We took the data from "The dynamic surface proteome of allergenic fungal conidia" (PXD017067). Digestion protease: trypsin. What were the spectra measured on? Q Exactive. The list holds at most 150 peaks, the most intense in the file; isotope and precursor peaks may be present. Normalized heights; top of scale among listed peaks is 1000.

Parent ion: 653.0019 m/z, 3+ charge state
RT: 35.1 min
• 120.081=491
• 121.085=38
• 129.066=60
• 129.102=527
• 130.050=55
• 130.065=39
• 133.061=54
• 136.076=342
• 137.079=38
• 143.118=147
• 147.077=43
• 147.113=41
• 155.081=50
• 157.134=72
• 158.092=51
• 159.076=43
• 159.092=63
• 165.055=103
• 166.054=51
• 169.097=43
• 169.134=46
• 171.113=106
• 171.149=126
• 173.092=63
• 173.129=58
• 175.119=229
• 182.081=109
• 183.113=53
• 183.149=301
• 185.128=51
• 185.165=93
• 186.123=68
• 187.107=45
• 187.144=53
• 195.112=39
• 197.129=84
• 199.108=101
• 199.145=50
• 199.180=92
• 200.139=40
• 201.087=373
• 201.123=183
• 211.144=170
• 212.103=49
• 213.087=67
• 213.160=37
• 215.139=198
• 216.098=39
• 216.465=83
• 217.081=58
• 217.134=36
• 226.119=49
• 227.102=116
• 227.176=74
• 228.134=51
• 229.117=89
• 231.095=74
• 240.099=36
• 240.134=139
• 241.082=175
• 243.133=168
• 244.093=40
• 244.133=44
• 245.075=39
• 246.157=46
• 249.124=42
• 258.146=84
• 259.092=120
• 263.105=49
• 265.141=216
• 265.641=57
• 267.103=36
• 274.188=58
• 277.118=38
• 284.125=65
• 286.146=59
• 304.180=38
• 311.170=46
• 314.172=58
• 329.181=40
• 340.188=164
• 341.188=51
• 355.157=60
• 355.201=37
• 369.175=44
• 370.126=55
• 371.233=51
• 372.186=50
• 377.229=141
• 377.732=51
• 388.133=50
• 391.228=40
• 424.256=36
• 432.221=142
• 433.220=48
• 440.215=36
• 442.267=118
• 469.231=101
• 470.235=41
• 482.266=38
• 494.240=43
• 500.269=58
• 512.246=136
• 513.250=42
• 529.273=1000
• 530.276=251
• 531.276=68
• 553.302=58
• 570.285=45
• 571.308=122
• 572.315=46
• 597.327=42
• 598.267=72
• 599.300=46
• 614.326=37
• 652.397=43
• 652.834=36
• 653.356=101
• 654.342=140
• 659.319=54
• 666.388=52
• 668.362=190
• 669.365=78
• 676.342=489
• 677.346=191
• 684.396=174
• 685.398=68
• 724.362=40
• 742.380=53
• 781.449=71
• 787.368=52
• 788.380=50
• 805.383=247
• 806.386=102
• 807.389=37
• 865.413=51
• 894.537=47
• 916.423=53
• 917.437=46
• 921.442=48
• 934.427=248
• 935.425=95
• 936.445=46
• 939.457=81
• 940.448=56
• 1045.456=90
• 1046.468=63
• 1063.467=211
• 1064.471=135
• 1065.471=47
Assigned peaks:
- 175.119: y1 +R
- 246.157: y2 +A
- 432.221: y4 +EG
- 529.273: y5 +P
- 265.141: y5++
- 676.342: y6 +F
- 805.383: y7 +E
- 934.427: y8 +E
- 1063.467: y9 +E
- 243.133: b2 +IE
- 371.233: b3 +K
- 500.269: b4 +E
- 571.308: b5 +A
- 684.396: b6 +L
- 781.449: b7 +P
- 391.228: b7++
- 894.537: b8 +I
- 158.092: y1-NH3
- 286.146: y3-NH3
- 512.246: y5-NH3
- 659.319: y6-NH3
- 787.368: y7-H2O
- 916.423: y8-H2O
- 1045.456: y9-H2O
- 482.266: b4-H2O
- 553.302: b5-H2O
- 666.388: b6-H2O
- 215.139: a2
- 129.066: internal-GA
- 157.134: internal-AL-CO
- 173.092: internal-EA-CO
- 183.149: internal-LP-CO
- 185.128: internal-AL
- 199.108: internal-PE-CO
- 201.087: internal-EA
- 211.144: internal-LP
- 227.102: internal-PE
- 231.095: internal-EE-CO
- 240.134: internal-EK-H2O
- 241.082: internal-EE-H2O
- 249.124: internal-EF-CO
- 258.146: internal-EK
- 259.092: internal-EE
- 277.118: internal-EF
- 284.125: internal-PEG
- 311.170: internal-KEA-H2O
- 314.172: internal-EAL
- 329.181: internal-KEA
- 340.188: internal-PIE
- 370.126: internal-EEE-H2O
- 388.133: internal-EEE
- 442.267: internal-KEAL
- 469.231: internal-PIEE
- 120.081: immonium F
- 121.085: immonium F isotope
- 265.641: y5++ isotope
- 341.188: internal-PIE isotope
- 433.220: y4 isotope
- 470.235: internal-PIEE isotope
- 513.250: y5-NH3 isotope
- 530.276: y5 isotope
- 531.276: y5 2nd isotope
- 572.315: b5 isotope
- 677.346: y6 isotope
- 685.398: b6 isotope
- 806.386: y7 isotope
- 807.389: y7 2nd isotope
- 935.425: y8 isotope
- 1046.468: y9-H2O isotope
- 1064.471: y9 isotope
- 1065.471: y9 2nd isotope
Top hit: IEKEALPIEEEFPEGAR - 0.99
PTMs: none | Monoisotopic mass: 1955.9840 Da | Mass error: -0.1 ppm | Matched intensity: 61% | Backbone bonds with an ion: 14 of 16 | Peptide ends: one end was not made by the enzyme